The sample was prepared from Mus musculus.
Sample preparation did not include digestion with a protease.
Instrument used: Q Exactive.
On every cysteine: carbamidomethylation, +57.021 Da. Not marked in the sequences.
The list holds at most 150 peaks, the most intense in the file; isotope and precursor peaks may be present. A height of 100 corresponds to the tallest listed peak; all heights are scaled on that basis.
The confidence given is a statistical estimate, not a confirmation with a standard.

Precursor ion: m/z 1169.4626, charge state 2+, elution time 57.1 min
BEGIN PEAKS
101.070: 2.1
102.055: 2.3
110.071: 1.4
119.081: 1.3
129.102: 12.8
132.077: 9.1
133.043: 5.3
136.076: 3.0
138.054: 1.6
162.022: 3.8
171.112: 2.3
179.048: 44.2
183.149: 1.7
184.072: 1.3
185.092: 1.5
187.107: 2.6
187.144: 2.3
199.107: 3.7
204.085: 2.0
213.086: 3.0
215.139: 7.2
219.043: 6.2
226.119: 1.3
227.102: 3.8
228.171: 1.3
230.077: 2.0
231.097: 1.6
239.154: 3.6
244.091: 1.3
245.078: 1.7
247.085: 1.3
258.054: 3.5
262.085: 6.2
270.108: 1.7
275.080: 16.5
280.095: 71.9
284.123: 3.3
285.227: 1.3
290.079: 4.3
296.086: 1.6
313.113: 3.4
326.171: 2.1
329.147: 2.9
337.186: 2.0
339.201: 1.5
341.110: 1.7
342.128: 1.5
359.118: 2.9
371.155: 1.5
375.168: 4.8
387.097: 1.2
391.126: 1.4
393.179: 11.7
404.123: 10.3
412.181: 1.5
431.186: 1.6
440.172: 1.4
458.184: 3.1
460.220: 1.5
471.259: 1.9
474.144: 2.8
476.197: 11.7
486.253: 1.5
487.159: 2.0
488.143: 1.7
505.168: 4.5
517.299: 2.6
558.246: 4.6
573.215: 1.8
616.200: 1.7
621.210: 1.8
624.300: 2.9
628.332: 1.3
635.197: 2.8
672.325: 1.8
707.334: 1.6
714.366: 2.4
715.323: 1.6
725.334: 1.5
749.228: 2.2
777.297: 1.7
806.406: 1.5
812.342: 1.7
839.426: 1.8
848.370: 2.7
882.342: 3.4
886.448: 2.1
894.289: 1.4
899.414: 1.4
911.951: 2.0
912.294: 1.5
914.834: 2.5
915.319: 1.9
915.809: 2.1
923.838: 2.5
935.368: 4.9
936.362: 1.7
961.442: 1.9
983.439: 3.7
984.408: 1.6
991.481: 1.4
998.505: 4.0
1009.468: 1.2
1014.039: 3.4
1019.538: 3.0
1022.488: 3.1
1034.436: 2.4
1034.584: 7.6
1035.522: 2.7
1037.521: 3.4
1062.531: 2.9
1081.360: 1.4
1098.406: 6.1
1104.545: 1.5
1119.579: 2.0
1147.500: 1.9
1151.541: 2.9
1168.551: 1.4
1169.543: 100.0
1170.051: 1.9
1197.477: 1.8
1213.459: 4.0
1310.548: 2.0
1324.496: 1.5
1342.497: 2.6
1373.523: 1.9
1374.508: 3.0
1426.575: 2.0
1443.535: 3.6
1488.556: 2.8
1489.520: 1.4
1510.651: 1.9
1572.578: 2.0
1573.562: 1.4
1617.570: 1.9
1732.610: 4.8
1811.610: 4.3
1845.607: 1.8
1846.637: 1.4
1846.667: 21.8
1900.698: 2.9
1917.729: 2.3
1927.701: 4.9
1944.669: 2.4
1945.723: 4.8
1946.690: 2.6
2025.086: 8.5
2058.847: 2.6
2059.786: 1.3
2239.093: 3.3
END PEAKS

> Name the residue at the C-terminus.
C (cysteine).

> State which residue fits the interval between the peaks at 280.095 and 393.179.
Spacing 113.084 -> leucine or isoleucine (L/I), residue mass 113.084.

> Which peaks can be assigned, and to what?
m/z 179.048: y_1
m/z 280.095: y_2
m/z 393.179: y_3
m/z 275.080: b_2
m/z 404.123: b_3
m/z 505.168: b_4
m/z 912.294: b_7
m/z 1373.523: b_11
m/z 1488.556: b_12
m/z 1846.667: b_15
m/z 923.838: b_15++
m/z 1945.723: b_16
m/z 262.085: y_2-H2O
m/z 375.168: y_3-H2O
m/z 258.054: b_2-NH3
m/z 387.097: b_3-NH3
m/z 487.159: b_4-H2O
m/z 488.143: b_4-NH3
m/z 616.200: b_5-H2O
m/z 894.289: b_7-H2O
m/z 914.834: b_15-H2O++
m/z 915.319: b_15-NH3++
m/z 247.085: a_2
m/z 1917.729: a_16
m/z 187.144: int IT-CO
m/z 213.086: int ET-H2O
m/z 215.139: int IT
m/z 230.077: int ND
m/z 231.097: int ET
m/z 244.091: int EN
m/z 245.078: int ED
m/z 290.079: int CE
m/z 329.147: int NDV
m/z 341.110: int DEN-H2O
m/z 359.118: int DEN
m/z 391.126: int CET
m/z 458.184: int ENDV
m/z 474.144: int DEND
m/z 102.055: immonium E
m/z 133.043: immonium C(cam)
m/z 136.076: immonium Y

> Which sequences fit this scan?
NCETEDYGEKFDENDVITC (prob. 0.99)

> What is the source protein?
Heterogeneous nuclear ribonucleoprotein U (Hnrnpu, Q8VEK3), residues 366 to 384.

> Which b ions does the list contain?
b2, b3, b4, b7, b11, b12, b15 and b16.